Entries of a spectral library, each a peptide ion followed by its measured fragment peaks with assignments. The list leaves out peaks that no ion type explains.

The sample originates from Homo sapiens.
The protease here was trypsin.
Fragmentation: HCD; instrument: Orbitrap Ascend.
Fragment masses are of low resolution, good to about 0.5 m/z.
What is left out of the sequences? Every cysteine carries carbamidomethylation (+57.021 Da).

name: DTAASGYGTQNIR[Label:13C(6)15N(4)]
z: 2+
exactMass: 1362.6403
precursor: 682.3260
mass_to_charge: [185.2, 199.1, 217.2, 270.2, 288.1, 298.2, 412.2, 523.3, 540.3, 624.4, 641.5, 673.5, 698.4, 861.5, 901.5, 918.6, 1005.6, 1076.7, 1147.6]
i: [350, 248, 186, 376, 375, 352, 232, 224, 225, 196, 355, 412, 937, 358, 223, 644, 999, 239, 205]
assignment: ["y(1)", "b(2)-18", "b(2)", "b(3)-18", "b(3)", "y(2)", "y(3)", "y(4)-17", "y(4)", "y(5)-17", "y(5)", "p-18^2+", "y(6)", "y(7)", "y(8)-17", "y(8)", "y(9)", "y(10)", "y(11)"]
P(correct): 99%

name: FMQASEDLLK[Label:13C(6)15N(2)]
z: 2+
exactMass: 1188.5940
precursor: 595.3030
mass_to_charge: [137.1, 155.1, 251.1, 268.2, 279.1, 356.9, 381.3, 407.1, 478.2, 496.3, 712.5, 783.5, 784.4, 911.5, 1042.6]
i: [197, 199, 987, 187, 208, 124, 146, 222, 76, 239, 542, 999, 60, 878, 222]
assignment: ["y(1)-18", "y(1)", "a(2)", "y(2)", "b(2)", "y(6)^2+", "y(3)", "b(3)", "b(4)", "y(4)", "y(6)", "y(7)", "y(7) isotope", "y(8)", "y(9)"]
P(correct): 99%

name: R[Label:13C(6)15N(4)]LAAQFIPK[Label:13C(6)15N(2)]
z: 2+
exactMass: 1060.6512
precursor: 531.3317
mass_to_charge: [120.1, 137.1, 155.1, 252.1, 522.3, 550.4, 669.4, 697.5, 698.5, 782.6, 783.5, 810.5, 811.3]
i: [327, 273, 176, 840, 178, 408, 290, 690, 106, 999, 94, 899, 131]
assignment: ["imm. F", "y(1)-18", "y(1)", "y(2)", "p-18^2+", "b(5)", "a(6)", "b(6)", "b(6) isotope", "y(7)", "y(7) isotope", "b(7)", "b(7) isotope"]
P(correct): 99%